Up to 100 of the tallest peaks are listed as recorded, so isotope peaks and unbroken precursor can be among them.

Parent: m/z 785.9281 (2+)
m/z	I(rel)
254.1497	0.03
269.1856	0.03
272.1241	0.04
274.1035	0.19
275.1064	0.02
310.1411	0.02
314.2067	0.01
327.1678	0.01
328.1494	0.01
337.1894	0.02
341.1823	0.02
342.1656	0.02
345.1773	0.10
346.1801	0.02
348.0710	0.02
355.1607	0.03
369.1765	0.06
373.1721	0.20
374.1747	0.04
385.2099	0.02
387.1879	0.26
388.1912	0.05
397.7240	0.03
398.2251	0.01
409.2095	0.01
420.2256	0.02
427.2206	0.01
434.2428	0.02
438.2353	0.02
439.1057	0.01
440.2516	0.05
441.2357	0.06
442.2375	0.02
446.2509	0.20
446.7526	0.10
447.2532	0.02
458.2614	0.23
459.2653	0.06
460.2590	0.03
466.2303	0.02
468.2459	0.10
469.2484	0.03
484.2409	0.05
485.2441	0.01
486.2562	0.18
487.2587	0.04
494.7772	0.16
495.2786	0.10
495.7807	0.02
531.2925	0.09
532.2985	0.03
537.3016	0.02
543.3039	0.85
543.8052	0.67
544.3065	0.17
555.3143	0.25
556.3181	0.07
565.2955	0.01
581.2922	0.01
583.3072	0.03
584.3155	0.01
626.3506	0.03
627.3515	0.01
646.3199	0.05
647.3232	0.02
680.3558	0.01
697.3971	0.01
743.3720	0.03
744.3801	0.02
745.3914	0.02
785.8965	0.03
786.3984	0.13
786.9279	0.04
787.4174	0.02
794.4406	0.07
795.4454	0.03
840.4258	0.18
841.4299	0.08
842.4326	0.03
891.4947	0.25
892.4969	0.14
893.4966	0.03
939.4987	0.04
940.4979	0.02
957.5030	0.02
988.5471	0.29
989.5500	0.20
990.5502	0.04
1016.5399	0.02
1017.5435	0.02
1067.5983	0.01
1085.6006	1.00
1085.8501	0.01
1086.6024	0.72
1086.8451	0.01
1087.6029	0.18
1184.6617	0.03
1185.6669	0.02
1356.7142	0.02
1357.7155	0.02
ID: LTGDVPPPPAAPPDVK [high, 99%]
Mass error: +0.9 ppm
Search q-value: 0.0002
Neutral mass: 1569.842 Da
Peptide ends: one end was not made by the enzyme
Residues whose order the peaks leave open: L1-T2, G3-D4, P9-A10, P13-K16
Ion assignments: y11+ 1085.6006; y11++ 543.3039; y11+ isotope 1086.6024; y11++ isotope 543.8052; y10+ 988.5471; b4+ 387.1879; y9+ 891.4947; y5+ 555.3143; y4+ 458.2614; internal TGDV 373.1721; y9++ 446.2509; y10+ isotope 989.5500; internal TGD 274.1035; y11+ 2nd isotope 1087.6029; b5+ 486.2562; y11++ 2nd isotope 544.3065; y10++ 494.7772; y9+ isotope 892.4969; y9++ isotope 446.7526; y10++ isotope 495.2786; b5-H2O+ 468.2459; internal PPPPAA 531.2925; y5+ isotope 556.3181; y8+ 794.4406; y4-NH3+ 441.2357; b4-H2O+ 369.1765; y4+ isotope 459.2653; y4-H2O+ 440.2516; b4+ isotope 388.1912; b5+ isotope 487.2587; y10+ 2nd isotope 990.5502; internal TGDV isotope 374.1747; internal GDV 272.1241; b6+ 583.3072; b3-H2O+ 254.1497; internal PPPPAA isotope 532.2985; y6+ 626.3506; y8++ 397.7240; y8+ isotope 795.4454; y9+ 2nd isotope 893.4966; internal PPPPA 460.2590; y12+ 1184.6617; b5-H2O+ isotope 469.2484; b11+ 1016.5399; y9++ 2nd isotope 447.2532; y14+ 1356.7142; y10++ 2nd isotope 495.7807; y5-H2O+ 537.3016; internal PPPAA 434.2428; internal TGD isotope 275.1064; internal PPD 310.1411; b11+ isotope 1017.5435; y14+ isotope 1357.7155; y12+ isotope 1185.6669; y4-NH3+ isotope 442.2375; internal PPAA 337.1894; y11-H2O+ 1067.5983; b6+ isotope 584.3155; internal DVPP 409.2095; y6+ isotope 627.3515; b6-H2O+ 565.2955; y8++ isotope 398.2251; b7+ 680.3558

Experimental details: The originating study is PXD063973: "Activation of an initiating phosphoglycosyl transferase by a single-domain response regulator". The sample originates from Myxococcus xanthus DK 1622. The sample: strain: DK1622 background; material: cells. enzyme=trypsin. Acquired on Orbitrap Exploris 480 with HCD.